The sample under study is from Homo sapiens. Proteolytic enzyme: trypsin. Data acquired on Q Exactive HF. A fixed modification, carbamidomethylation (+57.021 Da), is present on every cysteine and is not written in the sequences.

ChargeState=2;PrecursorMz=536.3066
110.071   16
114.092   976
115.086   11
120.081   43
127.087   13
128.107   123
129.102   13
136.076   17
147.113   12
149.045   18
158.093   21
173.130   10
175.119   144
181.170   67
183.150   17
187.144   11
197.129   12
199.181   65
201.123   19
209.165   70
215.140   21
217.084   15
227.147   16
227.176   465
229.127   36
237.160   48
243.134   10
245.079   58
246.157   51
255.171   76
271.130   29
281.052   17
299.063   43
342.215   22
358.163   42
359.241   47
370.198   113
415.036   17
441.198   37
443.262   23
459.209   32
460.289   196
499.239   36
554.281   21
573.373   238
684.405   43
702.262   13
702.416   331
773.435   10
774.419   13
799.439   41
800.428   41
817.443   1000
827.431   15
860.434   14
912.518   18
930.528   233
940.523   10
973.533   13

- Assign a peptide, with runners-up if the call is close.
  1) [+42.0106]-VLDELTLAR: probable

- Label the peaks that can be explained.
  175.119 (y1), 246.157 (y2), 359.241 (y3), 460.289 (y4), 573.373 (y5), 702.416 (y6), 817.443 (y7), 930.528 (y8), 255.171 (b2), 370.198 (b3), 499.239 (b4), 158.093 (y1-NH3), 342.215 (y3-NH3), 443.262 (y4-NH3), 684.405 (y6-H2O), 799.439 (y7-H2O), 912.518 (y8-H2O), 237.160 (b2-H2O), 114.092 (a1), 227.176 (a2), 187.144 (internal-LT-CO), 197.129 (internal-LT-H2O), 215.140 (internal-LT), 217.084 (internal-DE-CO), 243.134 (internal-EL), 245.079 (internal-DE), 358.163 (internal-LDE), 459.209 (internal-DELT)

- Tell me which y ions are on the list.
  y1, y2, y3, y4, y5, y6, y7 and y8.

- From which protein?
  Keratin, type I cytoskeletal 14 (KRT14, P02533), residues 224 to 232 (other genes whose proteins hold it: 4).

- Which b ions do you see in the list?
  b2, b3 and b4.

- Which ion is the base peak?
  At m/z 817.443 the ion is y7, which denotes the last 7 residues (DELTLAR), charge 1+.